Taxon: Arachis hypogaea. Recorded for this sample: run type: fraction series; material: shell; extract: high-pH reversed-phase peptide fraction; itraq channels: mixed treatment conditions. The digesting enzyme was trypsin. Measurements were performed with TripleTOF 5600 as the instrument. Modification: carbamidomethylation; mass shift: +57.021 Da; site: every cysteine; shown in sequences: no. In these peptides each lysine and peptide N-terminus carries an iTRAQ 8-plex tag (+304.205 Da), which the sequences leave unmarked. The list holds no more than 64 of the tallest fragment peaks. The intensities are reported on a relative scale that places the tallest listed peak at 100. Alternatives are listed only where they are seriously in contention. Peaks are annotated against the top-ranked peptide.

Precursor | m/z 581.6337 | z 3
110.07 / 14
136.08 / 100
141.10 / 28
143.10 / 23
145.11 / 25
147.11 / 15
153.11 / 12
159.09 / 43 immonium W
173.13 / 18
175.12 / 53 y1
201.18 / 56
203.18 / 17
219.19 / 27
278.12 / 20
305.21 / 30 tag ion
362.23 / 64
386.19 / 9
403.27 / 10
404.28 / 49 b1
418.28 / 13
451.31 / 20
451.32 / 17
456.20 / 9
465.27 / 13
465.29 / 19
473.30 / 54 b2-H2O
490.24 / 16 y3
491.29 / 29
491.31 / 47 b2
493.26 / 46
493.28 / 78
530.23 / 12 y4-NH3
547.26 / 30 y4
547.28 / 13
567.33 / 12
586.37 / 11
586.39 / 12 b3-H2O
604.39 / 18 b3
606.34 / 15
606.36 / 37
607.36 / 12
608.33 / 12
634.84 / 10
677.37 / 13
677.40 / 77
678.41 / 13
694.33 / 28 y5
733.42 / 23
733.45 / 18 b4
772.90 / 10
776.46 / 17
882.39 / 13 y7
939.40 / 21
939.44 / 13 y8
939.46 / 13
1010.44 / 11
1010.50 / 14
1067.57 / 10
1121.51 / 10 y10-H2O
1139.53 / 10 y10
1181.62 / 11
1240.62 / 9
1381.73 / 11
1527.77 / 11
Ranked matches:
1) VSIEAGSTFGWER (confidence 99%)
Elemental formula: C71[13C]7H119N20[15N]O24
Error: -8.6 ppm
Backbone bonds with an ion: 10 of 12
Observed mass: 1741.879 Da
Stretches of unproven order: S7-T8, W11-E12
Probably mixed in: GMLAVYNSLSEDEKR (4+), giving 493.28 [b2], 606.36 [b3], 677.40 [b4], 1067.57 [y6], 1381.73 [y9]